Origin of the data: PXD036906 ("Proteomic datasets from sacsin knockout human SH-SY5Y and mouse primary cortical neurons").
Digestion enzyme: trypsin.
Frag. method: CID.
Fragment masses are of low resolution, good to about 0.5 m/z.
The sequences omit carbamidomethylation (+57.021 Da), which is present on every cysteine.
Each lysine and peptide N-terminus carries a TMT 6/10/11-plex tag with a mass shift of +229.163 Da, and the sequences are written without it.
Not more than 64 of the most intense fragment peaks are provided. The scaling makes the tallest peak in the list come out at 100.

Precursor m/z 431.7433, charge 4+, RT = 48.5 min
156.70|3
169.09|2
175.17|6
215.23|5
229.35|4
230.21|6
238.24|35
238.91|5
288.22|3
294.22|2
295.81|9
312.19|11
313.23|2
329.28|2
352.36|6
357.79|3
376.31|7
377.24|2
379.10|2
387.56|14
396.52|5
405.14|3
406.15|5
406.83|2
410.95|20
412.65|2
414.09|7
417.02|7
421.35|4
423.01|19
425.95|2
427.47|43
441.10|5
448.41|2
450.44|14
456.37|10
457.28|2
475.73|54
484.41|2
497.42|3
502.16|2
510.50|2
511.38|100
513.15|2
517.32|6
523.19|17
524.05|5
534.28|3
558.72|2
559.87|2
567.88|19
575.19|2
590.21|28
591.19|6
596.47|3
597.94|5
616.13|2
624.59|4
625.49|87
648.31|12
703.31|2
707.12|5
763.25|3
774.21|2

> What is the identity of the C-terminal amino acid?
Arginine (R)

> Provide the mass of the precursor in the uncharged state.
1722.944 Da, i.e. (m/z − 1.00728) × 4.

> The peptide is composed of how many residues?
10 residues.

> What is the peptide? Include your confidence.
KYAEALDYHR, 99%

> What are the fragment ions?
y1 175.17
y2 312.19
y3(2+) 238.24
y4 590.21
y4(2+) 295.81
y5(2+) 352.36
y6(2+) 387.56
b4(2+) 475.73
b5(2+) 511.38
b6(2+) 567.88
b7(2+) 625.49
b8(2+) 707.12
precursor-H2O(4+) 427.47
y4 M+1 591.19

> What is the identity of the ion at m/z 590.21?
The peak at m/z 590.21 is y4: the last 4 residues (DYHR), charge 1+.

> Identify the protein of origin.
Cell division cycle protein 16 homolog (Cdc16, Q8R349), residues 460 to 469.

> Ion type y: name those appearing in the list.
y1, y2, y3, y4, y5 and y6.